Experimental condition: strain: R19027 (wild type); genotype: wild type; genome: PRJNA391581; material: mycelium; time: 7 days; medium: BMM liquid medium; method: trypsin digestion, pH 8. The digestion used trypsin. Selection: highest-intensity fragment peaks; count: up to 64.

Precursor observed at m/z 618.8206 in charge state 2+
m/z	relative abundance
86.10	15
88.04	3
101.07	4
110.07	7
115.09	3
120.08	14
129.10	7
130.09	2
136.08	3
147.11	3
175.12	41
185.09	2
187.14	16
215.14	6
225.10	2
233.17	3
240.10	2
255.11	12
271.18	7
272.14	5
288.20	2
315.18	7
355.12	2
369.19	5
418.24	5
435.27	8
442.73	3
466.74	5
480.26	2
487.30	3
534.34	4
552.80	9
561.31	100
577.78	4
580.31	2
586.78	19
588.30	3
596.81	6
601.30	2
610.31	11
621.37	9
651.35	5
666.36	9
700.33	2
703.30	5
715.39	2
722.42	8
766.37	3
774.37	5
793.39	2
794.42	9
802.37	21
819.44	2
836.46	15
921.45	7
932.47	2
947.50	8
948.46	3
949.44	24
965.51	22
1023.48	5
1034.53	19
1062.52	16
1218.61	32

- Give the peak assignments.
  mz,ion
175.12,y(1)
288.20,y(2)
435.27,y(3)
534.34,y(4)
621.37,y(5)
722.42,y(6)
836.46,y(7)
965.51,y(8)
561.31,y(9) 2+
272.14,b(2)
703.30,b(6)
802.37,b(7)
949.44,b(8)
1062.52,b(9)
271.18,y(2)-NH3
418.24,y(3)-NH3
819.44,y(7)-NH3
947.50,y(8)-H2O
552.80,y(9)-NH3 2+
255.11,b(2)-NH3
88.04,a(1)
774.37,a(7)
921.45,a(8)
1034.53,a(9)
610.31,prec-NH3 2+
86.10,imm L/I
120.08,imm F

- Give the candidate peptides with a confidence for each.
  {"DRENTSVFIR": "99%"}
Likely interfering peptide: TLEQDAGQTFK/2 at m/z 619.31, with y(1) 147.11, b(2) 215.14, y(5) 580.31, y(6) 651.35, y(7) 766.37, y(9) 1023.48